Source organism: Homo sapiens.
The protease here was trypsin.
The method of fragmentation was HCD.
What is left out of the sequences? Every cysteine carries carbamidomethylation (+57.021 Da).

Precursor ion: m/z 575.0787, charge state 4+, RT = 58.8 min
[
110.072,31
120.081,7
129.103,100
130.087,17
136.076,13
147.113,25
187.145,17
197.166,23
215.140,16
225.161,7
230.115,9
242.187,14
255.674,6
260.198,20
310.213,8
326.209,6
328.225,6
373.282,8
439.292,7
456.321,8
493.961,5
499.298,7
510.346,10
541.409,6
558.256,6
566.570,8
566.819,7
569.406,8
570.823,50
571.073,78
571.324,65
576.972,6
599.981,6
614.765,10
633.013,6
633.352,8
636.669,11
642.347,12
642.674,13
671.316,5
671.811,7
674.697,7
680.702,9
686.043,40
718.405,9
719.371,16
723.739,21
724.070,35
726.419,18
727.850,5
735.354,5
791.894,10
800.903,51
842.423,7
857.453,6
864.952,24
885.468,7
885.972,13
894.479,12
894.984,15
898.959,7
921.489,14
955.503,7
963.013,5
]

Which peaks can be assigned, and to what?
147.113,y1
260.198,y2
373.282,y3
187.145,y3^2
510.346,y4
255.674,y4^2
726.419,y6
857.453,y7
719.371,y11^2
800.903,y12^2
864.952,y13^2
576.972,y13^3
921.489,y14^2
686.043,y16^3
723.739,y17^3
242.187,b2
456.321,b4
569.406,b5
894.479,b14^2
963.013,b15^2
642.347,b15^3
129.103,y1-H2O
130.087,y1-NH3
791.894,y12-H2O^2
225.161,b2-NH3
326.209,b3-NH3
439.292,b4-NH3
885.468,b14-H2O^2
885.972,b14-NH3^2
541.409,a5
570.823,p-NH3^4
215.140,int(IT)
310.213,int(ITL-H2O)
328.225,int(ITL)
110.072,immonium H
120.081,immonium F
136.076,immonium Y
571.073,p-NH3^4+i
571.324,p-NH3^4+2i
724.070,y17^3+i
894.984,b14^2+i

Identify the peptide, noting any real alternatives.
* KITLLKYFRNYMSEHLLK	0.99

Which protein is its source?
Serine/threonine-protein kinase PLK1 (PLK1, P53350), residues 475 to 492.